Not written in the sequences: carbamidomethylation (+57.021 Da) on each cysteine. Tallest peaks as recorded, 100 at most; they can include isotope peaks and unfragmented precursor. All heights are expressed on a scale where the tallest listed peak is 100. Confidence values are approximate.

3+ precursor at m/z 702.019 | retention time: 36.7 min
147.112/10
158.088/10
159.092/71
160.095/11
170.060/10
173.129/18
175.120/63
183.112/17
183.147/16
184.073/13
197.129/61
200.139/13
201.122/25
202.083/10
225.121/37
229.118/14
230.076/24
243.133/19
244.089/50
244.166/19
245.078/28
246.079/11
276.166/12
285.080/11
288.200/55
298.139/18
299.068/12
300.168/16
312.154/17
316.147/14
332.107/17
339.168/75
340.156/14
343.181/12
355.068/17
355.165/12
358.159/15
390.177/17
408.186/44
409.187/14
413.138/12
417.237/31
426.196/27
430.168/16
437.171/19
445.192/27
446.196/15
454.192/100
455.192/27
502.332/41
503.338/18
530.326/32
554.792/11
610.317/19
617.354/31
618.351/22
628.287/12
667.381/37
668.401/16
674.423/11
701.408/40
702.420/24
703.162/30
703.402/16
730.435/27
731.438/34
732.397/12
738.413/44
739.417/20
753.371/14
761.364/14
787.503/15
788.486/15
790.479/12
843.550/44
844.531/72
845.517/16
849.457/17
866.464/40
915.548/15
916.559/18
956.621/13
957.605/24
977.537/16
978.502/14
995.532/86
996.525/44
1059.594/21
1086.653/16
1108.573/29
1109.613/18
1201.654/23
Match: (-17.03)-QLNDLWDQIEQAHLELR
P(correct): 99%
Mods: cyclisation to pyroglutamate on the N-terminus | Calculated monoisotopic mass: 2103.0385 Da | Bonds covered: 12 of 16 | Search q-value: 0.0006 | Neutral mass: 2103.035 Da | Residues whose order the peaks leave open: Q1-L2, L5-W6, D7-I9
Peak annotations: 175.120 y1 +R, 288.200 y2 +L, 417.237 y3 +E, 530.326 y4 +L, 667.381 y5 +H, 738.413 y6 +A, 866.464 y7 +Q, 995.532 y8 +E, 225.121 b2 +(-17.03)-QL, 339.168 b3 +N, 454.192 b4 +D, 753.371 b6 +LW, 849.457 y7-17, 978.502 y8-17, 610.317 y10-17^2+, 437.171 b4-17, 197.129 a2, 426.196 a4, 430.168 internal WDQ, 159.092 imm W, 160.095 imm W M+1, 455.192 b4 M+1, 739.417 y6 M+1
Probably co-isolated: LSDEILIDILTR (2+), giving 201.122 b2, 276.166 y2, 316.147 b3, 445.192 b4, 502.332 y4, 617.354 y5

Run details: In terms of species, the sample is from Mus musculus. Sample details: strain: C57BL/6J; material: retina; extract: global proteome (no glycan enrichment). Cleaved with trypsin. Instrument and fragmentation method: LTQ Orbitrap Velos, HCD.